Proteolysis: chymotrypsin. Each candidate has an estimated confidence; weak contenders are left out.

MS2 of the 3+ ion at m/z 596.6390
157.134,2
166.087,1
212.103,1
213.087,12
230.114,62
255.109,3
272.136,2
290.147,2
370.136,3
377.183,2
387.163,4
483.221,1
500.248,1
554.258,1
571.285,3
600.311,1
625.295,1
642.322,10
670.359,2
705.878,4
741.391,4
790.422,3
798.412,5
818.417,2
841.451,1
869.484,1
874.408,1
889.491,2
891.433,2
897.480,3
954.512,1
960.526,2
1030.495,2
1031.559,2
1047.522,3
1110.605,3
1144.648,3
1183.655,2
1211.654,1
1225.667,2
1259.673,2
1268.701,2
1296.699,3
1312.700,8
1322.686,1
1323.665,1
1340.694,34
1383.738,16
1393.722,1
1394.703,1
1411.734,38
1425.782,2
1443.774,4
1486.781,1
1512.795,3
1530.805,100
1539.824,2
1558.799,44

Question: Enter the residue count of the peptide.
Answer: Length: 17 residues.

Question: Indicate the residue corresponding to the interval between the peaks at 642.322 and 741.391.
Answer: With a residue mass of 99.068, valine (V) matches the gap of 99.069.

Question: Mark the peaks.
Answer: y2 +PN at 230.114 | y3 +F at 377.183 | y8 at 891.433 | y10 +GV at 1047.522 | b2 +DR at 272.136 | b3 +D at 387.163 | b4 +L at 500.248 | b5 +A at 571.285 | b6 +A at 642.322 | b7 +V at 741.391 | b8 +G at 798.412 | b9 +V at 897.480 | b11 +GR at 1110.605 | b12 +T at 1211.654 | b13 +E at 1340.694 | b14 +A at 1411.734 | b15 +F at 1558.799 | y2-H2O at 212.103 | y2-NH3 at 213.087 | y8-NH3 at 874.408 | y10-NH3 at 1030.495 | y12-H2O++ at 600.311 | y14-H2O at 1383.738 | b2-NH3 at 255.109 | b3-NH3 at 370.136 | b4-NH3 at 483.221 | b5-NH3 at 554.258 | b6-NH3 at 625.295 | b13-H2O at 1322.686 | b13-NH3 at 1323.665 | b14-H2O at 1393.722 | b14-NH3 at 1394.703 | a9 at 869.484 | a12 at 1183.655 | a13 at 1312.700 | a15 at 1530.805

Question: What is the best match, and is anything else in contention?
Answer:
1) DRDLAAVGVGRTEAFPN: 0.99

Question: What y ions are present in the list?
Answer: y2, y3, y8 and y10.

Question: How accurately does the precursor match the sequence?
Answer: The error is -0.6 ppm relative to the theoretical m/z of 596.6393.